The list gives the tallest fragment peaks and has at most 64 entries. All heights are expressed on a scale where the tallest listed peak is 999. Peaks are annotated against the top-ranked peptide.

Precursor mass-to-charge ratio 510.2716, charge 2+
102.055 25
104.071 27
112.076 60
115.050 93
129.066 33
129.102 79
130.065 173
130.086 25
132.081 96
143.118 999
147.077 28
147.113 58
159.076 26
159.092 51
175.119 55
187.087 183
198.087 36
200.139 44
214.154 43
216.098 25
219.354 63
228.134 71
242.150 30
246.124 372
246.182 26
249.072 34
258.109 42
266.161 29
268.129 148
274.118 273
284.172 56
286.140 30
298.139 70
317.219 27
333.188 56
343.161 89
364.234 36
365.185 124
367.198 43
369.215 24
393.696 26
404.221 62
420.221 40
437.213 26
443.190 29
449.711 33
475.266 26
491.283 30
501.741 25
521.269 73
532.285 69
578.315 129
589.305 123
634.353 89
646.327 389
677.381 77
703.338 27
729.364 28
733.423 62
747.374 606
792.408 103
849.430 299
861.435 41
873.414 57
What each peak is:
147.11	y_1+
246.18	y_2+
317.22	y_3+
491.28	y_5+
578.32	y_6+
677.38	y_7+
792.41	y_8+
849.43	y_9+
228.13	b_2+
343.16	b_3+
129.10	y_1-H2O+
130.09	y_1-NH3+
143.12	a_1+
200.14	a_2+
Proposed peptides:
- [+57.0215]-IGDVSSSAVK (fairly high)
Mods: carbamidomethylation on the N-terminus
Formula: C42H74N12O17
Calculated monoisotopic mass: 1018.5295 Da
Precursor error: -0.8 ppm
Protein: YTH domain-containing family protein 1 (YTHDF1, Q9BYJ9)

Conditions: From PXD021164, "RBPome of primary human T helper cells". Source species: Homo sapiens. Conditions of this sample: material: CD4+ T helper cells (TH0 culture); treatment: UV crosslinking; extract: oligo-dT RNA interactome capture eluate, RNase treated. The proteins were cleaved with trypsin. Spectra were acquired by HCD fragmentation; the instrument was Q Exactive HF.